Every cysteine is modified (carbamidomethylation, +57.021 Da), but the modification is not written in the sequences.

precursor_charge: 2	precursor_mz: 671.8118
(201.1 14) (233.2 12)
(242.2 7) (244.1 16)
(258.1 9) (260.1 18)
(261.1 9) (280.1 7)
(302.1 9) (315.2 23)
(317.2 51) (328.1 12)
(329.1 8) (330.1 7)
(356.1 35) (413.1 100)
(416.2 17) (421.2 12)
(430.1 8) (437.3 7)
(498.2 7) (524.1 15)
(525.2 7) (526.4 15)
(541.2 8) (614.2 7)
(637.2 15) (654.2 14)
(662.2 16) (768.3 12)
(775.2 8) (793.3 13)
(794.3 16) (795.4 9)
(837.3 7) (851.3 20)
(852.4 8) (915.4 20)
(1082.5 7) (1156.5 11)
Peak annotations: 244.1 b3; 315.2 b4; 437.3 y3; 524.1 y4; 525.2 y4 iso1; 541.2 y9-H2O++; 637.2 y5; 768.3 y6; 915.4 y7; 1082.5 y9-NH3
Call: GGEAIM(ox)MLSFDR (prob. 60%) / GGEAIMM(ox)LSFDR (prob. 30%)
Localization is not certain.
Species: Bacillus subtilis | Precursor neutral mass: 1341.609 Da

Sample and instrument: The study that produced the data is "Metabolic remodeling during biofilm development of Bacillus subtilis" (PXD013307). Biological source: Bacillus subtilis subsp. subtilis NCIB 3610 = ATCC 6051 = DSM 10. Recorded for this sample: strain: NCIB 3610; material: pellicle biofilm cells; time: 32 h. The peptides result from digestion with trypsin. MS2 fragmentation method: HCD. Low-resolution MS/MS; allow 0.5 m/z on fragment masses.